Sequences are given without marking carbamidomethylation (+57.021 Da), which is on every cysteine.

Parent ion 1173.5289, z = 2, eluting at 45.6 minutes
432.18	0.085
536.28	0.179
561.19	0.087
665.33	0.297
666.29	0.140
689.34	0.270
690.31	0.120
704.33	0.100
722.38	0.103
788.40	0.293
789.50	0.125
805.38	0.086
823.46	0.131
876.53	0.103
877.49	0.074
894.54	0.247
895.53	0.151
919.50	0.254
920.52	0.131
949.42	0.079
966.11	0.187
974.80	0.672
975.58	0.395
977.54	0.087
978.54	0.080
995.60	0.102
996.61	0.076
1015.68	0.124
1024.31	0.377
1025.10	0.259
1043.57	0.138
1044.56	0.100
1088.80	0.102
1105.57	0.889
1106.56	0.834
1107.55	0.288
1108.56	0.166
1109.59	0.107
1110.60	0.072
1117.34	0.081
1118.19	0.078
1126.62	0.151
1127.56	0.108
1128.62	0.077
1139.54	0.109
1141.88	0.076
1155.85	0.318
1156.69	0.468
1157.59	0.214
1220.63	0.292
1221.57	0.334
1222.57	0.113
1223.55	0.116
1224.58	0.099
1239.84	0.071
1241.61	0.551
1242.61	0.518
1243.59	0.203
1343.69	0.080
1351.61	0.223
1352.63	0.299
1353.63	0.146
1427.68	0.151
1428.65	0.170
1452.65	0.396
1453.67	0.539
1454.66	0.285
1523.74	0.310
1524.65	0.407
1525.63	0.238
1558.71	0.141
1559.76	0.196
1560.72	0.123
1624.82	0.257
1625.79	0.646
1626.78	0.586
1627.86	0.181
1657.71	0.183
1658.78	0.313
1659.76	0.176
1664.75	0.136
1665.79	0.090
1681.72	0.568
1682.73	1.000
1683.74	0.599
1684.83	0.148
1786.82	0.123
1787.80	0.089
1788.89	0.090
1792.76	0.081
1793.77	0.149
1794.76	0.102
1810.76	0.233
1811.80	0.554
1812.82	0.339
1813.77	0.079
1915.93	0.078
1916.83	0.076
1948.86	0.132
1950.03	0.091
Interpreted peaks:
- y3 +QER, 432.18
- y4 +E, 561.19
- y5 +Q, 689.34
- y6 +V, 788.40
- y7 +M, 919.50
- y8 +W, 1105.57
- y9 +D, 1220.63
- y10 +M, 1351.61
- y11 +T, 1452.65
- y12 +A, 1523.74
- y13 +T, 1624.82
- y14 +G, 1681.72
- y15 +E, 1810.76
- y16++ +H, 974.80
- y17++ +V, 1024.31
- b5, 536.28
- b6 +E, 665.33
- b7 +G, 722.38
- b8 +T, 823.46
- b9 +A, 894.54
- b10 +T, 995.60
- b11 +M, 1126.62
- b12 +D, 1241.61
- b13 +W, 1427.68
- b14 +M, 1558.71
- b15 +V, 1657.71
- y14-NH3, 1664.75
- y15-H2O, 1792.76
- y15-NH3, 1793.77
- b7-H2O, 704.33
- b8-H2O, 805.38
- b9-H2O, 876.53
- b10-H2O, 977.54
- b12-H2O, 1223.55
- b6 13C, 666.29
- y5 13C, 690.31
- y6 13C, 789.50
- b9-H2O 13C, 877.49
- b9 13C, 895.53
- y7 13C, 920.52
- b10 13C, 996.61
- b11 13C, 1127.56
- b12-H2O 13C, 1224.58
- b12 13C, 1242.61
- y14-NH3 13C, 1665.79
- y15-NH3 13C, 1794.76
Proposed peptide: IGEVHEGTATMDWMVQEQER (confidence 99%)
Monoisotopic mass: 2345.0416 Da
Precursor error: +0.7 ppm
Share of listed intensity explained: 44%
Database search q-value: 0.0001
Source protein: Elongation factor G, chloroplastic (CHLRE_02g076250v5, A0A2K3E076)
Residues: 118-137
Organism: Chlamydomonas reinhardtii
Order taken from the database: I1-E3, Q18-R20

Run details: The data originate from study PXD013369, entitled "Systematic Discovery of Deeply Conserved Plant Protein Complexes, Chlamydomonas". The sample comes from Chlamydomonas reinhardtii. The peptides result from digestion with trypsin. Fragmentation = CID. Fragment tolerance: 0.5 m/z.